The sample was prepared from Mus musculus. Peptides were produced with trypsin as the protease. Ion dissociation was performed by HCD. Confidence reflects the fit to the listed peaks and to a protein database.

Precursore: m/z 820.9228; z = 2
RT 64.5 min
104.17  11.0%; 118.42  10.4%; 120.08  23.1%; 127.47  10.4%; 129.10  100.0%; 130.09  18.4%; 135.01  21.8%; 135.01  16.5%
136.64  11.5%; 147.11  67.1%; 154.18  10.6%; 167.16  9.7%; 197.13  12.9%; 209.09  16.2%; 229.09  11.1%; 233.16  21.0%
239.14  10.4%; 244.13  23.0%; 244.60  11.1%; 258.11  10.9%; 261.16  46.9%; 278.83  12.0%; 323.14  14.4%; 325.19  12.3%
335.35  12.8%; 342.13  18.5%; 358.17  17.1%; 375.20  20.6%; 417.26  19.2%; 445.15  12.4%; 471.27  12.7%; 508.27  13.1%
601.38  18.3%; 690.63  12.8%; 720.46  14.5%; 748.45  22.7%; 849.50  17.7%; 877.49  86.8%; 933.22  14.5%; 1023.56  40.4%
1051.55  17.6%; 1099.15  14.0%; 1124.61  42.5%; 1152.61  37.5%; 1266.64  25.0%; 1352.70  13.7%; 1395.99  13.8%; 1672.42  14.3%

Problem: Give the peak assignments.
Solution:
- 147.11: y1 +K
- 375.20: y3 +NN
- 261.16: b2 +FI
- 417.26: b3 +R
- 601.38: b5 +AL
- 748.45: b6 +F
- 877.49: b7 +E
- 1051.55: b9 +SS
- 1152.61: b10 +T
- 1266.64: b11 +N
- 129.10: y1-H2O
- 130.09: y1-NH3
- 244.13: y2-NH3
- 358.17: y3-NH3
- 471.27: b4-NH3
- 233.16: a2
- 720.46: a6
- 849.50: a7
- 1023.56: a9
- 1124.61: a10
- 229.09: NN internal
- 120.08: imm F

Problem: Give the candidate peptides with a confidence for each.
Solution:
1) FIRALFESSTNNNK (0.99)

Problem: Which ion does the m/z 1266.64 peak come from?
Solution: Ion b11 is the peak at m/z 1266.64: the first 11 residues (FIRALFESSTN), charge 1+.

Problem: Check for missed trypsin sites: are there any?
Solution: The number of missed sites is 1: after R3.

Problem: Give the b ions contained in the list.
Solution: b2, b3, b5, b6, b7, b9, b10 and b11.

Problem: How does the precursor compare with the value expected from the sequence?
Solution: From the calculated m/z, 820.9232, an error of -0.5 ppm follows.